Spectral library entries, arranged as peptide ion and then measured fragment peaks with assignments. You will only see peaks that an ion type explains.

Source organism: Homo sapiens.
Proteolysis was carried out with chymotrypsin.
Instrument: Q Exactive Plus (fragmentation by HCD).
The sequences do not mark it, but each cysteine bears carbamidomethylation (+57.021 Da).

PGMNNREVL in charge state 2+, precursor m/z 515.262
102.0553 ... 11 = imm E
104.0532 ... 15 = imm M
127.0867 ... 13 = a2
132.1019 ... 18 = y1
155.0814 ... 43 = b2
231.1711 ... 5 = y2
335.6573 ... 4 = b6^2+
391.6654 ... 6 = b7-NH3^2+
400.1789 ... 48 = b7^2+
449.7128 ... 20 = b8^2+
458.2240 ... 3 = y8-NH3^2+
506.2540 ... 4 = precursor-H2O^2+
506.7467 ... 5 = precursor-NH3^2+
630.3577 ... 9 = y5
744.4023 ... 26 = y6
771.3571 ... 4 = a7
799.3500 ... 14 = b7
870.4197 ... 4 = a8
875.4398 ... 30 = y7
898.4153 ... 7 = b8
915.4345 ... 7 = y8-NH3
932.4606 ... 100 = y8
Est. probability: 99%